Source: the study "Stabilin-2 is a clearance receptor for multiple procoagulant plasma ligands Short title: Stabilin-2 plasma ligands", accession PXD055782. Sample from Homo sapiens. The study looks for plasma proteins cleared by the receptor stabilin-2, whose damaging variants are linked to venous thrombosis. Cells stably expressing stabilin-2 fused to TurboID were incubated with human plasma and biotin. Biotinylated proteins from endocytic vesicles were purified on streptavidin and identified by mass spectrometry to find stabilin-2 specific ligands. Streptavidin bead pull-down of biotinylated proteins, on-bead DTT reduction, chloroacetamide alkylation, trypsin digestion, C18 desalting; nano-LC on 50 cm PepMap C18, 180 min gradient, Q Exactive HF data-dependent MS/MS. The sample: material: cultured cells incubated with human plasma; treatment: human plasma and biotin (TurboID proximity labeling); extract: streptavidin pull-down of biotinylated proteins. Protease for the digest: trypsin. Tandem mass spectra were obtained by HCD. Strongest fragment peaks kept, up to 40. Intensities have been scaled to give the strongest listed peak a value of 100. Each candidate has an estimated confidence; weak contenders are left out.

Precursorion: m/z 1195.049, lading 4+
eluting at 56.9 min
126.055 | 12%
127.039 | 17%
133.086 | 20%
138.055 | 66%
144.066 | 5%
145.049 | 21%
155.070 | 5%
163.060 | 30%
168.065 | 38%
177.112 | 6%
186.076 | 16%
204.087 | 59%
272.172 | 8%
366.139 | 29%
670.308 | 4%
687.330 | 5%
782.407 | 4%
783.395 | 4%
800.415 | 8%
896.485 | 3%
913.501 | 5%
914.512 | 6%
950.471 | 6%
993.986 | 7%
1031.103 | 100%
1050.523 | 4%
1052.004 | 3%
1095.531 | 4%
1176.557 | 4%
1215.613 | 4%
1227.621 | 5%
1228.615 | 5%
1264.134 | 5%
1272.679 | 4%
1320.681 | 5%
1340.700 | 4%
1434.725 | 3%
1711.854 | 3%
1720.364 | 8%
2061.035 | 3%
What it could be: none found
Observed mass: 4776.167 Da